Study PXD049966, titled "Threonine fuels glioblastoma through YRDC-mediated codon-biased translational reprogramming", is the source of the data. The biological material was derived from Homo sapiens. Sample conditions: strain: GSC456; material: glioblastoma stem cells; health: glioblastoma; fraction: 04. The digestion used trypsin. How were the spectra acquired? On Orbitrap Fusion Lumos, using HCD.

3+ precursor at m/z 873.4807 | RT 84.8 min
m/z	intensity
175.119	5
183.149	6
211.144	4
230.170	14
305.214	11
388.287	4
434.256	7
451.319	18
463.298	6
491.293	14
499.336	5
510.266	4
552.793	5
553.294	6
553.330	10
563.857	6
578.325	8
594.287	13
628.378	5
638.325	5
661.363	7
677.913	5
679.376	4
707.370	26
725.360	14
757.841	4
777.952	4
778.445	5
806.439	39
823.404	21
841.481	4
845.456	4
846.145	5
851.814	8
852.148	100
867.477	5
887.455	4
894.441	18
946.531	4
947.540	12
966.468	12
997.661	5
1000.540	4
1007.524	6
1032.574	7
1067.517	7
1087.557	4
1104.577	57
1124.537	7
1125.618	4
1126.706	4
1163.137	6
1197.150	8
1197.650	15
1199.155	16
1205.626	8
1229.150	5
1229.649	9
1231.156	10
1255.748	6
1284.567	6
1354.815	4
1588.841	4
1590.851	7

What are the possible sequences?
1) [TMTpro]-WSM[Oxidation]PELAEVEENK[TMTpro]K[TMTpro] (confidence 0.99)

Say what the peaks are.
m/z 305.214: tag ion
m/z 451.319: y1
m/z 463.298: a1
m/z 491.293: b1
m/z 499.336: y3²⁺
m/z 563.857: y4²⁺
m/z 578.325: b2
m/z 628.378: y5²⁺
m/z 661.363: b3-CH4SO
m/z 677.913: y6²⁺
m/z 725.360: b3
m/z 777.952: y8²⁺
m/z 852.148: precursor-CH4SO³⁺
m/z 867.477: precursor-H2O³⁺
m/z 887.455: b5-CH4SO
m/z 947.540: y11²⁺
m/z 997.661: y3
m/z 1000.540: b6-CH4SO
m/z 1126.706: y4
m/z 1255.748: y5
m/z 1354.815: y6
Apparently also in the isolation window: [TMTpro]-EC[Carbamidomethyl]LVC[Carbamidomethyl]TGC[Carbamidomethyl]QTPLAGQQFTSR (3+), giving y1 175.119, y4 510.266, b2 594.287, y5 638.325, b3 707.370, b4 806.439, y7 823.404, y8 894.441, b5 966.468, y9 1007.524, b6 1067.517, y10 1104.577, b7 1124.537, y11 1205.626, b8 1284.567